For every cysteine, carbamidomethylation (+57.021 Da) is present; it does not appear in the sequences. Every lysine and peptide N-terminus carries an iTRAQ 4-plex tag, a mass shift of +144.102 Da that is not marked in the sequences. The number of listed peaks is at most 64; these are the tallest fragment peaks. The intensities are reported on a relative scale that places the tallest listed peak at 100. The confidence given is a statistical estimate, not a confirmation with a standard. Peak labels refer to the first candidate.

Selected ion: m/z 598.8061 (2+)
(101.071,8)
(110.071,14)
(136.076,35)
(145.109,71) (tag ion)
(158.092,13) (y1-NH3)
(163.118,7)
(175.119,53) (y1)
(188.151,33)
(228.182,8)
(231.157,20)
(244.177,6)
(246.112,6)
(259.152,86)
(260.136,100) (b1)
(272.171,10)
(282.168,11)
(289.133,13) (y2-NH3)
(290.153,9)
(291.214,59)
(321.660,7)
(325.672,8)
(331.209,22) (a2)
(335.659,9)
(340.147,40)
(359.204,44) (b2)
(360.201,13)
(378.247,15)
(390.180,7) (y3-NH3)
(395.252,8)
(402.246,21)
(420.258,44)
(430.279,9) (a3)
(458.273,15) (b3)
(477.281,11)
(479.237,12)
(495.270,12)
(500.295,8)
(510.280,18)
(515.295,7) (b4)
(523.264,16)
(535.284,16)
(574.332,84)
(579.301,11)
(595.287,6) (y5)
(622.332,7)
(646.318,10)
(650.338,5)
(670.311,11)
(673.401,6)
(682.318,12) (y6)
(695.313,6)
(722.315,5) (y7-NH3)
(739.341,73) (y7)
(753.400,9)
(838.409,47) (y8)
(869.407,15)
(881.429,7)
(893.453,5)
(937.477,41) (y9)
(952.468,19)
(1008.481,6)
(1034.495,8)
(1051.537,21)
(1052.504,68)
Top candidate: DVVGSTSTMR (99%)
PTMs: only the fixed ones | Molecular formula: C45[13C]3H85N14[15N]O18S | Precursor error: -1.0 ppm | Intensity explained: 38% | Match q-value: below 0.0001 | Protein match: Cilia- and flagella-associated protein 57 (Cfap57, Q9D180) | Residues: 1183-1192 | Precursor neutral mass: 1195.598 Da

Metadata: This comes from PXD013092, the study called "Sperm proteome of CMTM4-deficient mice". Species: Mus musculus. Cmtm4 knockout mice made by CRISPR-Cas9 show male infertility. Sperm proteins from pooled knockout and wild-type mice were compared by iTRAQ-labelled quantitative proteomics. Experimental condition: material: sperm; itraq mix: Cmtm4 knockout and wild type. Proteolysis was carried out with trypsin. Measurements were performed with Q Exactive as the instrument.